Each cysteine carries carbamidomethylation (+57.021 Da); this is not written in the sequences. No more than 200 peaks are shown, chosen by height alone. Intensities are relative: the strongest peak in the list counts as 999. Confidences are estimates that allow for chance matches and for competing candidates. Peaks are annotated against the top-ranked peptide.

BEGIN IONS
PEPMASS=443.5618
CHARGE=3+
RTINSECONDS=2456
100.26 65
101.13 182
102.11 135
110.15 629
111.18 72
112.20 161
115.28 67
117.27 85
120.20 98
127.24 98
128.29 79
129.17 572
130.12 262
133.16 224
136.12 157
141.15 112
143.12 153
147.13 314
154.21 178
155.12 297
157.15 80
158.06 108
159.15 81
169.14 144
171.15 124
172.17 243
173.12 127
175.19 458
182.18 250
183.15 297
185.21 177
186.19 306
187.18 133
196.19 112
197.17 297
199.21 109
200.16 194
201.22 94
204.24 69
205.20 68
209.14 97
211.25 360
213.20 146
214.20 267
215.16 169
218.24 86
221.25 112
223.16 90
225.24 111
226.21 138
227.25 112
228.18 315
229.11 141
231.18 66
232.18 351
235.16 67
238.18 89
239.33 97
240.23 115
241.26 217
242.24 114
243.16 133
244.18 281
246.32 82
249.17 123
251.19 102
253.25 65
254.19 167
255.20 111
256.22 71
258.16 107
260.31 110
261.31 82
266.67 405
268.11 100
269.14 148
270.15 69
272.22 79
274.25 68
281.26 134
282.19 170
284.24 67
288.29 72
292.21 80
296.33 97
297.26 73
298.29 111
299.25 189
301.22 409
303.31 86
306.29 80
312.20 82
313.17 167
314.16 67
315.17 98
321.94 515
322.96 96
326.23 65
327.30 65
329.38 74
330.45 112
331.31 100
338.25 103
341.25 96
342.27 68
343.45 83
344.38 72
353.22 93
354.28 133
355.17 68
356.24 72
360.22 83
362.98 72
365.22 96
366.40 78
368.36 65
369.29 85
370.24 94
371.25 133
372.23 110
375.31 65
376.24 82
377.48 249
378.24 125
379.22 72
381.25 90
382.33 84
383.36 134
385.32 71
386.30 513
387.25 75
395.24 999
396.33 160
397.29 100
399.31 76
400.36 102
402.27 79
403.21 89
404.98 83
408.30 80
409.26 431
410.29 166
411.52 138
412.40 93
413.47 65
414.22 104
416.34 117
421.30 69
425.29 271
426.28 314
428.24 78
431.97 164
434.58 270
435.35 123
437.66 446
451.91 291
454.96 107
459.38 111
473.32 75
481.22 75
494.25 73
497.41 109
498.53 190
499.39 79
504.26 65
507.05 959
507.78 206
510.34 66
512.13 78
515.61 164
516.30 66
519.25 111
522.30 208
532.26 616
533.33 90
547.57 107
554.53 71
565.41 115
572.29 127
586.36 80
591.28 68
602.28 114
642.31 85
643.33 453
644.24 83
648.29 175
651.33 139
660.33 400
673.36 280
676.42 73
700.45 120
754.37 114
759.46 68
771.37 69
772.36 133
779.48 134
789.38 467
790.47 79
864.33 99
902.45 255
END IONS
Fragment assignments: y1 +R at 175.19; y2 +G at 232.18; y3 +Y at 395.24; y4 +H at 532.26; y4^2 at 266.67; y5 +Q at 660.33; y6 +E at 789.38; y7 +I at 902.45; y7^2 at 451.91; y9^2 +VQ at 565.41; b2 +QA at 200.16; b3 +V at 299.25; y1-18 at 157.15; b4-18 at 409.26; a1 at 101.13; a2 at 172.17; precursor-18^3 at 437.66; imm H at 110.15; imm Y at 136.12; y3 13C at 396.33; b4-18 13C at 410.29; y4 13C at 533.33; y6 13C at 790.47
ID: QAVQIEQHYGR (confidence 0.99)
Chemical formula: C57H89N19O18 | Theoretical neutral mass: 1327.6633 Da | Matched intensity: 24% | Cleavages seen: 9 of 10 | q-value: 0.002 | Order not fixed by the main ion series: Q1-A2

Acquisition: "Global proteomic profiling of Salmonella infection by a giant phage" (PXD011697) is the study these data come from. Organism of origin: Salmonella phage SPN3US. Experimental condition: material: cells; medium: M9CA medium with glucose. Proteins were subjected to digestion with trypsin. Instrument of acquisition: Orbitrap Fusion Lumos. MS2 resolution: low (0.5 m/z tolerance).